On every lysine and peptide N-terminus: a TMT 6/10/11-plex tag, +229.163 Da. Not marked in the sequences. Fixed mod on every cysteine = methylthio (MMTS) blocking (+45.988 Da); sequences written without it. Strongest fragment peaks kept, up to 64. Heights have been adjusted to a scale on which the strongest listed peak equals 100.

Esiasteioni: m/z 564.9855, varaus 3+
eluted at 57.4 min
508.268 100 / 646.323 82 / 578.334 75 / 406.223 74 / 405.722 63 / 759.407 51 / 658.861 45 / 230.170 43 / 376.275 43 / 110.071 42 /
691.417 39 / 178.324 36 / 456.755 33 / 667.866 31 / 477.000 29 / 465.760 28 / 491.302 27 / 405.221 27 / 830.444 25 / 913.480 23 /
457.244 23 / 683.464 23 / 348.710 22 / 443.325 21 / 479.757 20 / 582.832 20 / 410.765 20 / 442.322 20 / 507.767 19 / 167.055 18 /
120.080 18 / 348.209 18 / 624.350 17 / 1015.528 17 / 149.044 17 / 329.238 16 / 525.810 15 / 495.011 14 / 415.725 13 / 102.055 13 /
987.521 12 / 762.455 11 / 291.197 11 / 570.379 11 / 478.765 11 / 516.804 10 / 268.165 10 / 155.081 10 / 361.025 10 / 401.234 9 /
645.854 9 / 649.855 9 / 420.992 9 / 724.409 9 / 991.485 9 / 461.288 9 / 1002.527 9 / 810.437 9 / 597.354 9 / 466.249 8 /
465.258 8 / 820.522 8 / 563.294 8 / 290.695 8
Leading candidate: SEAELATALSDK
Certainty: 0.99
Mods: only the fixed ones | Molecular formula: C67[13C]8H127N15[15N]2O26 | Monoisotopic mass: 1691.9347 Da | Mass error: -0.0 ppm | Explained intensity: 30% | Backbone bonds with an ion: 9 of 11 | Measured neutral mass: 1691.935 Da
Peaks accounted for: 102.06 = imm(E), 230.17 = intact tag, 376.28 = y1, 491.30 = y2, 578.33 = y3, 624.35 = y10^2+, 646.32 = b4, 691.42 = y4, 759.41 = b5, 762.46 = y5, 830.44 = b6, 913.48 = b7-H2O, 1002.53 = b8

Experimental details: Sample: Mus musculus. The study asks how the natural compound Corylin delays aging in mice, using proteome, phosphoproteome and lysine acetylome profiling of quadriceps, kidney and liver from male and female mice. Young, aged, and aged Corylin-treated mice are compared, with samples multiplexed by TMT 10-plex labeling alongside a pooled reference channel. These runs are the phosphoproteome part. Conditions of this sample: strain: C57BL/6J; material: quadriceps muscle; extract: TiO2 phosphopeptide enrichment (acetyl-lysine flow-through); sex: female; mixed groups: young, aged, aged + Corylin, pooled reference. The proteins were cleaved with trypsin. MS/MS acquired on Orbitrap Fusion Lumos.